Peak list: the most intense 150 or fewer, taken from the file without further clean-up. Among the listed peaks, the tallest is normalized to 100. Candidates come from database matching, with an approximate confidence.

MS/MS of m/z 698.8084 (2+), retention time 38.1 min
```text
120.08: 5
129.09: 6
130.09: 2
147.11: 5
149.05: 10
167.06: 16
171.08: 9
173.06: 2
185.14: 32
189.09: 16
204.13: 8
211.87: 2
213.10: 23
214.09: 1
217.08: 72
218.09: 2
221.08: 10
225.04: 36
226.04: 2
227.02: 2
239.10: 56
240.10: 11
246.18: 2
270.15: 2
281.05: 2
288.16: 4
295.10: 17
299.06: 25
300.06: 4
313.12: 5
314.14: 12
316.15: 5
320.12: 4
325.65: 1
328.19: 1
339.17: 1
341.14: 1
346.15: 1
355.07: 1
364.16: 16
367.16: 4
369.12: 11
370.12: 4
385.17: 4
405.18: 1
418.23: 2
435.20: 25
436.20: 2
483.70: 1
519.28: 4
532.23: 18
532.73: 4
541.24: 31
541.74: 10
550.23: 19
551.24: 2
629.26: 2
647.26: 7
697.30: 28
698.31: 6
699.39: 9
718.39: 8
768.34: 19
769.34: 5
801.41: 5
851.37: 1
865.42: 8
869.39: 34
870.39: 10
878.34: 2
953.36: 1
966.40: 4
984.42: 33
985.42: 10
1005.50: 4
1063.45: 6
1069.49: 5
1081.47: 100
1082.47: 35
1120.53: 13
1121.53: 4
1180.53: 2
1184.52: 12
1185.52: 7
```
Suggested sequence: TDVPDTAFDAC(cam)GK
ID confidence: near certain
PTMs: carbamidomethylation on C11
Chemical formula: C58H89N15O23S
Monoisotopic mass: 1395.5976 Da
Error: +3.3 ppm
Intensity explained: 50%
Bond coverage: 9 of 12
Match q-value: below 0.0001
Protein's organism: Brucella abortus
Observed mass: 1395.602 Da
Labelled peaks:
120.08 → immonium F
130.09 → y1-NH3
147.11 → y1
189.09 → a2
204.13 → y2
217.08 → b2
218.09 → b2 M+1
288.16 → a3
314.14 → PDT internal
316.15 → b3
346.15 → y3-H2O
364.16 → y3
385.17 → PDTA internal
405.18 → AFDA internal
435.20 → y4
483.70 → y9-H2O(2+)
532.23 → y10-H2O(2+)
532.73 → y10-H2O(2+) M+1
541.24 → y10(2+)
541.74 → y10(2+) M+1
550.23 → y5
551.24 → y5 M+1
768.34 → y7
769.34 → y7 M+1
851.37 → y8-H2O
869.39 → y8
870.39 → y8 M+1
966.40 → y9-H2O
1063.45 → y10-H2O
1081.47 → y10
1082.47 → y10 M+1
1180.53 → y11
Apparently also in the isolation window: VIDGFM(ox)AQTGDVK [z=2] - y2 246.18, y4 418.23, y5 519.28, y10 1069.49, y11 1184.52

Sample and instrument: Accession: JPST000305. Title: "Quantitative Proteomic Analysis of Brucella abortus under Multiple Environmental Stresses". Organism: Brucella abortus. The sample: strain: 104-M; material: cells. Enzyme used for proteolysis: trypsin. Instrument = Q Exactive.